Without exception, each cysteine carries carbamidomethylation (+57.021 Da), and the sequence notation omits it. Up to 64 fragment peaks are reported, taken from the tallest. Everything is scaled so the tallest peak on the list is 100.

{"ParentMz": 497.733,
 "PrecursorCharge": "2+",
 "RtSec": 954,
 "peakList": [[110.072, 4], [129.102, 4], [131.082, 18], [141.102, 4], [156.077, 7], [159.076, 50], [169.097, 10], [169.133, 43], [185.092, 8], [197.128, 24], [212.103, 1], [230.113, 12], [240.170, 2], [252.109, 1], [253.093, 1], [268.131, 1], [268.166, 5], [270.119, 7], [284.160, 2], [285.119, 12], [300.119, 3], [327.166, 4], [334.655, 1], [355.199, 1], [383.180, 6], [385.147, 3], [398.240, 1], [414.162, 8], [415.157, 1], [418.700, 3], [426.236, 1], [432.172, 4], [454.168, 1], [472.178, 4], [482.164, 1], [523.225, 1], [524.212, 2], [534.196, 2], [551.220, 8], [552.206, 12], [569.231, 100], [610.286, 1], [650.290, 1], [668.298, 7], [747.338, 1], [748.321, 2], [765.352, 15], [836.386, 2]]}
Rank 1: SAAPVPSDNH
P(correct): 0.99
Other contenders: nothing close
Modifications: none; Formula: C41H63N13O16; Matched intensity: 95%; Termini: one end was not made by the enzyme
Ions assigned: 156.077: y1 | 270.119: y2 | 385.147: y3 | 472.178: y4 | 569.231: y5 | 285.119: y5++ | 668.298: y6 | 334.655: y6++ | 765.352: y7 | 383.180: y7++ | 836.386: y8 | 418.700: y8++ | 159.076: b2 | 230.113: b3 | 327.166: b4 | 426.236: b5 | 252.109: y2-H2O | 253.093: y2-NH3 | 454.168: y4-H2O | 551.220: y5-H2O | 552.206: y5-NH3 | 650.290: y6-H2O | 747.338: y7-H2O | 748.321: y7-NH3 | 212.103: b3-H2O | 131.082: a2 | 398.240: a5 | 141.102: int AP-CO | 169.097: int AP | 169.133: int PV-CO | 185.092: int PS | 197.128: int PV | 268.166: int APV | 284.160: int VPS | 300.119: int PSD | 414.162: int PSDN | 610.286: int PVPSDN | 110.072: immonium H

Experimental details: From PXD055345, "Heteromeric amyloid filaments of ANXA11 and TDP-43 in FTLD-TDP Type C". The sample was obtained from Homo sapiens. Proteins were digested with chymotrypsin. For these measurements the instrument was Q Exactive Plus and fragmentation was done by HCD.